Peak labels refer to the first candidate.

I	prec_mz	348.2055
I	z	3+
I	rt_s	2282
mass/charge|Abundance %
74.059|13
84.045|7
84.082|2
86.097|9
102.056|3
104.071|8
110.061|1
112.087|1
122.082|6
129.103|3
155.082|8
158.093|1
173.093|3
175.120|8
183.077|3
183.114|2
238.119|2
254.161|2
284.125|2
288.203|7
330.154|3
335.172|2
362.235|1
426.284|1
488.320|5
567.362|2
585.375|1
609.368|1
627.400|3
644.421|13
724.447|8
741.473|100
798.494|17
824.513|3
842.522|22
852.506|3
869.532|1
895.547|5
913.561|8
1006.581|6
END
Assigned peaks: 175.120 -> y1 +R, 288.203 -> y2 +L, 488.320 -> y4 +SI, 644.421 -> y5 +R, 741.473 -> y6 +P, 842.522 -> y7 +T, 913.561 -> y8 +A, 158.093 -> y1-NH3, 627.400 -> y5-NH3, 724.447 -> y6-NH3, 362.235 -> y6-H2O++, 824.513 -> y7-H2O, 895.547 -> y8-H2O, 183.077 -> b2-H2O, 284.125 -> b3-H2O, 102.056 -> a1, 173.093 -> a2, 254.161 -> int(PR), 567.362 -> int(PRSIL), 74.059 -> immonium T, 84.045 -> immonium E-H2O, 86.097 -> immonium L/I, 112.087 -> immonium R-NH3
What it could be:
1) EATPRSILR 0.99
Molecular formula: C44H79N15O14
Theoretical neutral mass: 1041.5931 Da
Mass error: +1.5 ppm
Share of listed intensity explained: 77%
Cleavages seen: 7 of 8
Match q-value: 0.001
Organism: Homo sapiens
Observed mass: 1041.595 Da

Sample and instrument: Organism: Homo sapiens. Recorded for this sample: extract: MHC class I immunoprecipitated peptides. The analysis was done without digesting the sample with a protease. Instrument: orbitrap.